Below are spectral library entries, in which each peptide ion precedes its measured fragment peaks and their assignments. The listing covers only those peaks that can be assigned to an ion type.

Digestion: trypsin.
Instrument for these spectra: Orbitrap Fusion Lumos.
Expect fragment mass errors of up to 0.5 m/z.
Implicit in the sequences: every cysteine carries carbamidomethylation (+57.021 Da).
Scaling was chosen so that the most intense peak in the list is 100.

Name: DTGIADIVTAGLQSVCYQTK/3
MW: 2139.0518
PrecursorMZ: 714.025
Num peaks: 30
256.1 14 b3-H2O
274.2 11 b3
359.3 19 y3-NH3 or a4
387.3 13 b4
458.3 13 b5
470.4 19 b10-H2O(2+)
539.3 24 y4
555.4 16 b12-H2O(2+) or b6-H2O
573.4 13 b6
668.4 20 b7-H2O
669.5 11 b7-H2O M+1
678.6 19 y12(2+)
686.5 35 b7
699.4 60 y5
767.4 10 b8-H2O
785.5 16 b8
798.5 35 y6
885.5 100 y7
939.6 13 b10-H2O
962.5 12 y18(2+)
996.5 49 y8-NH3 or b11-H2O
1013.5 75 y8
1014.4 13 y8 M+1
1126.6 21 y9
1166.6 13 y10-NH3
1183.6 56 y10
1254.7 28 y11
1337.7 10 y12-H2O
1355.7 37 y12
1454.8 10 y13
Confidence: 99%

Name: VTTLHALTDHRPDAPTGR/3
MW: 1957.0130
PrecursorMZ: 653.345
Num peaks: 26
284.2 7 b3-H2O
501.4 18 y5
504.0 100 y9(2+)
515.4 15 y14(3+)
524.4 7 a5
552.4 5 b5
561.3 12 y10(2+)
587.0 16 y16(3+)
605.5 7 b6-H2O
612.0 13 y11(2+)
614.5 10 b11-H2O(2+) or y17-H2O(3+)
620.7 18 y17(3+)
623.5 14 b11(2+) or b6
668.5 18 y12(2+)
704.1 46 y13(2+)
713.4 10 y7
729.5 8 b13(2+)
736.5 5 b7
772.7 51 y14(2+)
813.4 7 b15(2+)
829.1 11 y15(2+)
837.5 16 b8
879.7 22 y16(2+)
934.6 6 b9-H2O
952.5 39 b9
1006.5 7 y9
Confidence: 99%

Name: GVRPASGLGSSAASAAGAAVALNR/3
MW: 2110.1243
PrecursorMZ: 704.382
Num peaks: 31
398.4 8 b9(2+)
402.4 7 y3
473.4 18 y4
511.9 24 b12-H2O(2+)
521.0 12 b12(2+)
547.6 8 b13-H2O(2+)
556.6 16 b13(2+)
599.7 9 b14(2+)
635.5 8 b15(2+)
643.4 32 y6
662.1 8 b16-H2O(2+)
690.5 8 b17-H2O(2+)
699.3 16 b17(2+)
714.5 22 y7
738.5 14 b8
753.5 10 y8-H2O
761.6 6 b19-H2O(2+)
771.5 100 y8
795.5 11 b9
842.6 69 y9
851.5 7 y20(2+)
882.5 12 b10
896.6 6 y10-NH3
913.6 27 y10
951.5 9 b11-H2O
969.6 12 b11
1000.6 39 y11
1040.6 17 b12
1071.7 20 y12
1111.6 16 b13
1180.6 10 b14-H2O
Confidence: 99%

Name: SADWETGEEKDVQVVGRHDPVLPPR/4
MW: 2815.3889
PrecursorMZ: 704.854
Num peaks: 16
274.2 14 b3
581.3 9 y5
589.3 11 b5
622.1 23 y11(2+)
665.4 11 b12-H2O(2+)
671.7 23 y12(2+)
678.5 58 y6
709.9 32 y19(3+)
735.7 27 y13(2+)
786.6 81 y21(3+)
842.7 35 y15(2+)
887.1 100 y23(3+)
906.7 15 y16(2+)
910.7 13 y24(3+)
930.6 18 y8
1114.9 18 y20(2+)
Confidence: 99%

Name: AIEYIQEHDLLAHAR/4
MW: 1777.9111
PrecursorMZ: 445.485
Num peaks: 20
157.2 67 a2 or y1-H2O
185.2 18 b2
192.2 9 y3(2+)
246.3 13 y2
383.3 34 y3
435.3 20 y11(3+)
454.3 69 y4
466.8 54 y8(2+)
489.6 18 y12(3+)
493.2 14 b8(2+)
522.6 31 y9-H2O(2+)
531.5 38 y9(2+)
567.4 45 y5
595.6 67 y10(2+)
652.1 100 y11(2+)
680.4 38 y6
733.6 34 y12(2+)
795.5 61 y7
932.5 35 y8
1061.6 25 y9
Confidence: 99%

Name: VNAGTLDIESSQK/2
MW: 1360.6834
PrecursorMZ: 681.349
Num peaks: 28
186.1 8 a2
197.1 7 b2-NH3
214.2 27 b2
285.2 10 b3
325.2 6 b4-NH3
342.3 3 b4
344.2 3 y3-H2O
362.3 6 y3
425.3 4 b5-H2O
443.3 3 b5
449.2 17 y4
578.4 23 y5
623.0 11 y12-H2O(2+)
653.5 3 b7-H2O
672.6 10 precursor-H2O(2+)
691.4 22 y6
788.4 6 y7-H2O
806.4 59 y7
901.6 5 y8-H2O
919.5 68 y8
1002.5 11 y9-H2O
1020.6 35 y9
1059.6 16 y10-H2O or a11
1077.6 92 y10
1130.7 16 y11-H2O
1148.6 100 y11
1245.6 4 y12-NH3
1262.7 17 y12
Confidence: 99%